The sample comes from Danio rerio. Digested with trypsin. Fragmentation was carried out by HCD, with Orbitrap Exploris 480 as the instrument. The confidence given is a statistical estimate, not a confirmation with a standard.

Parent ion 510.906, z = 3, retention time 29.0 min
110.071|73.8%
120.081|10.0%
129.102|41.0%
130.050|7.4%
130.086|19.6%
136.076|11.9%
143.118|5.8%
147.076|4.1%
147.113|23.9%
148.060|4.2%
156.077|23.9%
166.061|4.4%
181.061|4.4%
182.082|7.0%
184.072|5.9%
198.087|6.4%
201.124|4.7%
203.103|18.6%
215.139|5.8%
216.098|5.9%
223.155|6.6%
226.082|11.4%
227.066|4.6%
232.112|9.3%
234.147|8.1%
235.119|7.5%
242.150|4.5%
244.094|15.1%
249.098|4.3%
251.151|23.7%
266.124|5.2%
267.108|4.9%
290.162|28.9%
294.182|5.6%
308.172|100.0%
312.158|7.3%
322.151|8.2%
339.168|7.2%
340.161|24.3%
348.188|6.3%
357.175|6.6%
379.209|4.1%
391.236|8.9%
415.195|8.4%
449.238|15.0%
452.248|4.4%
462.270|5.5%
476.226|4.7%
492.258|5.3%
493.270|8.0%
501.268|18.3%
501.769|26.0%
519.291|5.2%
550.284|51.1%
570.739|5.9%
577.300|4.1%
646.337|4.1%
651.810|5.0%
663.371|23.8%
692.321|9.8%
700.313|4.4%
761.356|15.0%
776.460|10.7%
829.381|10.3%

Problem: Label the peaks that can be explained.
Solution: 147.11 = y1; 294.18 = y2; 391.24 = y3; 462.27 = y4; 577.30 = y5; 692.32 = y6; 829.38 = y7; 415.20 = y7²⁺; 651.81 = y11²⁺; 570.74 = b10²⁺; 129.10 = y1-H2O; 130.09 = y1-NH3; 700.31 = y12-NH3²⁺; 340.16 = b3-NH3; 110.07 = immonium H; 120.08 = immonium F

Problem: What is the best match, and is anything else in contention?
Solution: NNKDMVHDDAPFK, probability 99%

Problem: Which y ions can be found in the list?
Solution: y1, y2, y3, y4, y5, y6, y7 and y11.

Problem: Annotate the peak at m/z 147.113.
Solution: The signal at m/z 147.113 corresponds to y1, namely the last residue (K), charge 1+.